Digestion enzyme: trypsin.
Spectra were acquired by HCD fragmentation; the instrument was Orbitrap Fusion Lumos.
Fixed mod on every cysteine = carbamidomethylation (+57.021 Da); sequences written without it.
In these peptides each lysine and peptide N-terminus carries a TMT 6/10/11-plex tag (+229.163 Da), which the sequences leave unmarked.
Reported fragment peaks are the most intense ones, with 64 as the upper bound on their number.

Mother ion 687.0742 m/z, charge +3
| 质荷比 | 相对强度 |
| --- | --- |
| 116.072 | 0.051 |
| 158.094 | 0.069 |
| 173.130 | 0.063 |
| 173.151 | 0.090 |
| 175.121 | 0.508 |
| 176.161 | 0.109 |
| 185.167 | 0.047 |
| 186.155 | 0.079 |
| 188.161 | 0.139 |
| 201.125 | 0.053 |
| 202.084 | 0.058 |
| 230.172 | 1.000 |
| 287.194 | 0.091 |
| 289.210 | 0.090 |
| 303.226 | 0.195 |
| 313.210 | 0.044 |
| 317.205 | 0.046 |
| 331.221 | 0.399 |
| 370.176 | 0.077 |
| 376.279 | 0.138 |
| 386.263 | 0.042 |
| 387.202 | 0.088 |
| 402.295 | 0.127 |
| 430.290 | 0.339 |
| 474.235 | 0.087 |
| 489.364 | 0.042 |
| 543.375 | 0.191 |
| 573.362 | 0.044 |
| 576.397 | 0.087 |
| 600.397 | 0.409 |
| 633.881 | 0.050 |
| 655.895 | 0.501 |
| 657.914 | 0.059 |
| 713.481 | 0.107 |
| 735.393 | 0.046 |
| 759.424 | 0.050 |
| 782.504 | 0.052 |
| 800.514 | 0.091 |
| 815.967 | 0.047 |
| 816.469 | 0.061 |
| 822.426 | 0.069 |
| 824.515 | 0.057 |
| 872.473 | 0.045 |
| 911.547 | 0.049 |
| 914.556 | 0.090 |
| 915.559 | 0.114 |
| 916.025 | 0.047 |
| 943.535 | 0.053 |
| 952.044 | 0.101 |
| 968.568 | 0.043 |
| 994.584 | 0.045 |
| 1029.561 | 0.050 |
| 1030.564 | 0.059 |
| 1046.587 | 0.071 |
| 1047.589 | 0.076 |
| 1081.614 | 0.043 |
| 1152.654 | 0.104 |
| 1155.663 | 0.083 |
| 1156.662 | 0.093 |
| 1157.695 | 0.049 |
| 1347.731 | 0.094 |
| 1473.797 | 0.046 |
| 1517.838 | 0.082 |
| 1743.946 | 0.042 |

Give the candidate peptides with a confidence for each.
#1 TVLGLSNVSQKSPDR 0.99

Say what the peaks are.
230.172,intact tag
175.121,y1
600.397,b4
331.221,b1
430.290,b2
303.226,a1
543.375,b3
402.295,a2
713.481,b5
800.514,b6
914.556,b7
387.202,y3
474.235,y4
370.176,y3-17
1047.589,y7 iso1
1046.587,y7
158.094,y1-17
1030.564,y7-17 iso1
782.504,b6-18
1029.561,y7-17
573.362,int(SQK)